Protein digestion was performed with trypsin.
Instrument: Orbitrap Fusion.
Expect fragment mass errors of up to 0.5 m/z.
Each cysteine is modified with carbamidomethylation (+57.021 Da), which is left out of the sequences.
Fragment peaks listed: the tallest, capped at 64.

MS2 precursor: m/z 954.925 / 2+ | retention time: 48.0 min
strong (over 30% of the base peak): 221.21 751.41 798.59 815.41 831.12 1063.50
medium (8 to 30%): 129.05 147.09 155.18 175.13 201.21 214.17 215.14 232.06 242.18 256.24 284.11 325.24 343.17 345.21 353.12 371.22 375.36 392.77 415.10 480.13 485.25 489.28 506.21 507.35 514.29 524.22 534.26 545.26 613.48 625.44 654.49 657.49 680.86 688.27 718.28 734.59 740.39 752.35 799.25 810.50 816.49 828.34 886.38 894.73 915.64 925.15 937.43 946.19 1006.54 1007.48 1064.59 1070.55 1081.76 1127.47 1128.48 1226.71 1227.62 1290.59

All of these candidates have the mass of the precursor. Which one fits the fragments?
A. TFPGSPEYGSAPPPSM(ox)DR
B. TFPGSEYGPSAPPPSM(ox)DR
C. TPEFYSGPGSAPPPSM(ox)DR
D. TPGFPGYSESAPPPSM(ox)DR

B
In terms of matched b and y ions, the counts are 6 for A, 9 for B, 6 for C and 6 for D.

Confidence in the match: 99%
Assignments: y1 = 175.13, a2 = 221.21, y4-H2O = 506.21, y4 = 524.22, y6 = 718.28, y7 = 815.41, y7 13C = 816.49, y16++ = 831.12, y8 = 886.38, prec-H2O++ = 946.19, y10 = 1070.55, y11 = 1127.47, y11 13C = 1128.48, y12 = 1290.59